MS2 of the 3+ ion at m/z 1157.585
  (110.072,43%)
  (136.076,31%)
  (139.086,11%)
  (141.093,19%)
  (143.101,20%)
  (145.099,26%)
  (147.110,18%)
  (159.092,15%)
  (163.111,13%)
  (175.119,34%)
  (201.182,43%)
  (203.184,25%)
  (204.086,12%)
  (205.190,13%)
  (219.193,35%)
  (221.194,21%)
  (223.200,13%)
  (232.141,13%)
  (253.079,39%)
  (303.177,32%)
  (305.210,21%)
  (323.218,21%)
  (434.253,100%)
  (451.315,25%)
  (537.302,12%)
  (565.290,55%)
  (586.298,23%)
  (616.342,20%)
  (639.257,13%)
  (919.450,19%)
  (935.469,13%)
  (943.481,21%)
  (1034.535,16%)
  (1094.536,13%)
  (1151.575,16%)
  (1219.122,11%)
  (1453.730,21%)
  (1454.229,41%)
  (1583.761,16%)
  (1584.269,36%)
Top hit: [iTRAQ8plex]-RLSQ[Deamidated]DEHIVPSTIASQQILDQQEDQMR
Chance of being right: 0.35
Other candidates: [iTRAQ8plex]-EDRRTRPTDFISAPGSAIDYLENQC[Carbamidomethyl]VR (confidence 0.20); [iTRAQ8plex]-R[Deamidated]LSQDEHIVPSTIASQQILDQQEDQMR (confidence 0.05)
Observed mass: 3469.733 Da
Ion assignments under the best match: imm(H) 110.072; y1 175.119; b7(2+) 586.298; b6 1034.535; precursor-18(3+) 1151.575; y21(2+) 1219.122

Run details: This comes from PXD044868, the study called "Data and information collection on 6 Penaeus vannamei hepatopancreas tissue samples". Biological source: Penaeus vannamei. Sample details: material: hepatopancreas; treatment: white spot syndrome virus infection; time: 12 h post infection. Enzymatic digestion was performed using trypsin. The peptides were measured on Q Exactive HF.